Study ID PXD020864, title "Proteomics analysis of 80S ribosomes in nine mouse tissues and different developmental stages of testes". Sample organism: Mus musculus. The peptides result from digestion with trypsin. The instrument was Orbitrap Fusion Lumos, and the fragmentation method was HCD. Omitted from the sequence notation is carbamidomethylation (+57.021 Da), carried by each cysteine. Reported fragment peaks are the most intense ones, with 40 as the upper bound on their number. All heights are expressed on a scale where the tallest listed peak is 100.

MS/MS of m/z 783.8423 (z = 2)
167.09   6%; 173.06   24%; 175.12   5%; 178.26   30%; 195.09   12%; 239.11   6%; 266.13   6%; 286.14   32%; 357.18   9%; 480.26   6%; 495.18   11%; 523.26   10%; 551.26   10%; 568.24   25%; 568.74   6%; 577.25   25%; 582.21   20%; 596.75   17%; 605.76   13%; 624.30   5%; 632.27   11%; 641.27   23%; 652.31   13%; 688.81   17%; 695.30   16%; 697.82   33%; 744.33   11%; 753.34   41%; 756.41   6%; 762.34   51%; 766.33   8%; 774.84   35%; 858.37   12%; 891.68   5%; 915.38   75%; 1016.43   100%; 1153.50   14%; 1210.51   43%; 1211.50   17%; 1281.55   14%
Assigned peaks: 175.12 = y1 +R; 495.18 = y3 +CC; 582.21 = y4 +S; 695.30 = y5 +L; 858.37 = y6 +Y; 915.38 = y7 +G; 1016.43 = y8 +T; 1153.50 = y9 +H; 577.25 = y9^2+; 1210.51 = y10 +G; 605.76 = y10^2+; 1281.55 = y11 +A; 641.27 = y11^2+; 697.82 = y12^2+ +L; 173.06 = b1 +(+43.01)-E; 286.14 = b2 +L; 357.18 = b3 +A; 551.26 = b5 +GH; 652.31 = b6 +T; 568.24 = y9-18^2+; 568.74 = y9-17^2+; 596.75 = y10-18^2+; 632.27 = y11-18^2+; 688.81 = y12-18^2+; 523.26 = a5; 774.84 = parent-18^2+; 167.09 = internal GH-28; 195.09 = internal GH; 239.11 = internal HT; 266.13 = internal AGH
Peptide: (+43.01)-ELAGHTGYLSCCR (confidence 0.90)
Monoisotopic mass: 1565.6715 Da; Share of listed intensity explained: 78%; Backbone bonds with an ion: 11 of 12; Source protein: Guanine nucleotide-binding protein G(I)/G(S)/G(T) subunit beta-1 (Gnb1, P62874); Protein positions: 138-150; Organism: Mus musculus; Measured neutral mass: 1565.670 Da